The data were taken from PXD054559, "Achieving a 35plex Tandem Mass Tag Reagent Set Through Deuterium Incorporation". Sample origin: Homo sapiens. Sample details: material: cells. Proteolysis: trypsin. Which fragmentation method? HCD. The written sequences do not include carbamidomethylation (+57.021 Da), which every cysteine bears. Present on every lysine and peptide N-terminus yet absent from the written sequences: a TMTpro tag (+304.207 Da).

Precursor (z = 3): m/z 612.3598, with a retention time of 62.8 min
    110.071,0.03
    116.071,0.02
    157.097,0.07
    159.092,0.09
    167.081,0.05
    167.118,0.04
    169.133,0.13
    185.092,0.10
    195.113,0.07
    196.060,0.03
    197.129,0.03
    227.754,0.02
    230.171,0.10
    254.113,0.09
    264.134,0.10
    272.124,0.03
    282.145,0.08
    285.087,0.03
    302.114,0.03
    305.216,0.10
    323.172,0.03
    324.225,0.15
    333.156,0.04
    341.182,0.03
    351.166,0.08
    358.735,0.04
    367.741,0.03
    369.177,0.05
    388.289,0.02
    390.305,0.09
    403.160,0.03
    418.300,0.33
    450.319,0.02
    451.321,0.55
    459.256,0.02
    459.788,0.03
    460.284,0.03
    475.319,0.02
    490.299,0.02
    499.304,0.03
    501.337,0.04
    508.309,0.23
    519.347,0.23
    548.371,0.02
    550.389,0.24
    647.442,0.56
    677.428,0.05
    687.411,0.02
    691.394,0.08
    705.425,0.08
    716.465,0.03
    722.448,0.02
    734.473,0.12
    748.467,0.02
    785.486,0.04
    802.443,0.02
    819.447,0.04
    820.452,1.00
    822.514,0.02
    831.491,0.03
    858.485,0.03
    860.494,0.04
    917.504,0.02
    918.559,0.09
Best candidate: ITWDPPSSPVK
How sure: almost certain
PTMs: only the fixed ones; Theoretical neutral mass: 1834.0486 Da; Precursor mass error: +4.9 ppm; Explained intensity: 85%; Bond coverage: 9 of 10; Protein: Collagen alpha-1(XIV) chain (COL14A1, Q05707); Location: 847-857
Fragment matches:
| m/z | ion |
|---|---|
| 157.097 | int(PS-CO) |
| 159.092 | imm. W |
| 167.081 | int(PS-H2O) |
| 167.118 | int(PP-CO) |
| 169.133 | int(PV-CO) |
| 185.092 | int(PS) |
| 195.113 | int(PP) |
| 197.129 | int(PV) |
| 254.113 | int(PSS-H2O) |
| 264.134 | int(PPS-H2O) |
| 272.124 | int(PSS) |
| 282.145 | int(PPS) |
| 302.114 | int(WD) |
| 305.216 | intact tag |
| 324.225 | y_3^2 |
| 358.735 | y_4-H2O^2 |
| 367.741 | y_4^2 |
| 369.177 | int(PPSS) |
| 390.305 | a_1 |
| 403.160 | int(TWD) |
| 418.300 | b_1 |
| 451.321 | y_1 |
| 459.788 | y_6^2 |
| 499.304 | y_7-H2O^2 |
| 501.337 | b_2-H2O |
| 508.309 | y_7^2 |
| 519.347 | b_2 |
| 550.389 | y_2 |
| 647.442 | y_3 |
| 677.428 | a_3 |
| 687.411 | b_3-H2O |
| 705.425 | b_3 |
| 716.465 | y_4-H2O |
| 734.473 | y_4 |
| 802.443 | b_4-H2O |
| 820.452 | b_4 |
| 917.504 | b_5 |
| 918.559 | y_6 |